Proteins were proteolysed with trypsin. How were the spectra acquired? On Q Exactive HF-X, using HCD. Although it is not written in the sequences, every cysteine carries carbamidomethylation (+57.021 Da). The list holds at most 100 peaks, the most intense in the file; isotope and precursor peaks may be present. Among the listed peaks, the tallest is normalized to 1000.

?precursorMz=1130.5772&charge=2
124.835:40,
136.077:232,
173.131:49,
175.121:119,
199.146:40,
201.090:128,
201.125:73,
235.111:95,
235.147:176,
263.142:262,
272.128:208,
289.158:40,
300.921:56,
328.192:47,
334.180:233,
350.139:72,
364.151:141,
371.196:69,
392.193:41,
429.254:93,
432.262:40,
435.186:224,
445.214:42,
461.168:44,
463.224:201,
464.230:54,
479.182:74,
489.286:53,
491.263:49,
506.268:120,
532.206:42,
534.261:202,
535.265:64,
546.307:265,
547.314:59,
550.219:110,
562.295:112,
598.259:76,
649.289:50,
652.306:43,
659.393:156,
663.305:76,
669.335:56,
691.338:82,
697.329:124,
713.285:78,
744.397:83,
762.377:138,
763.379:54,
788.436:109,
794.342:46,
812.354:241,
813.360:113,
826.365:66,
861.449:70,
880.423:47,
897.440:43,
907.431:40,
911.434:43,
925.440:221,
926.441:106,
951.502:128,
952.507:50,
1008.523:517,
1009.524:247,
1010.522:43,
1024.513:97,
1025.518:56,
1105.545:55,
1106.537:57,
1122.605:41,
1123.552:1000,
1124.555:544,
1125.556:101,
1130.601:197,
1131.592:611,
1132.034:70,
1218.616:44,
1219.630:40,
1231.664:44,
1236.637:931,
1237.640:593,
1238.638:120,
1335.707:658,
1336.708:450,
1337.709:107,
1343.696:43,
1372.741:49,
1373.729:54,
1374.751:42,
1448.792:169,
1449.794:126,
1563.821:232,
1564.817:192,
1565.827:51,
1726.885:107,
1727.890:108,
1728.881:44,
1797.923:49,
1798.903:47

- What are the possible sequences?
  VYAEAYDIVLN(+0.98)GYELGGGSLR (prob. 0.99)

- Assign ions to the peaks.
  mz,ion
136.077,immonium Y
173.131,int SL-CO
175.121,y1
201.090,int AE
201.125,int SL
235.111,int YA
235.147,a2
263.142,b2
272.128,int AEA
328.192,int DIV
334.180,b3
350.139,int AYD
432.262,y4
445.214,b4-H2O
463.224,b4
464.230,b4 M+1
479.182,int EAYD
489.286,y5
506.268,a5
534.261,b5
535.265,b5 M+1
546.307,y6
547.314,y6 M+1
659.393,y7
669.335,a6
697.329,b6
788.436,y8
794.342,b7-H2O
812.354,b7
813.360,b7 M+1
897.440,a8
907.431,b8-H2O
925.440,b8
926.441,b8 M+1
951.502,y9
952.507,y9 M+1
1008.523,y10
1009.524,y10 M+1
1010.522,y10 M+2
1024.513,b9
1025.518,b9 M+1
1105.545,y11-H2O
1123.552,y11
1124.555,y11 M+1
1125.556,y11 M+2
1218.616,y12-H2O
1236.637,y12
1237.640,y12 M+1
1238.638,y12 M+2
1335.707,y13
1336.708,y13 M+1
1337.709,y13 M+2
1448.792,y14
1449.794,y14 M+1
1563.821,y15
1564.817,y15 M+1
1565.827,y15 M+2
1726.885,y16
1727.890,y16 M+1
1728.881,y16 M+2
1797.923,y17

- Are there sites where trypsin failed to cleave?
  No.

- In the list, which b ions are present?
  b2, b3, b4, b5, b6, b7, b8 and b9.

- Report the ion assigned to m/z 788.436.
  The ion y8 accounts for m/z 788.436: the last 8 residues (ELGGGSLR), charge 1+.

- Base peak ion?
  The signal at m/z 1123.552 is annotated y11: the last 11 residues (NGYELGGGSLR), charge 1+.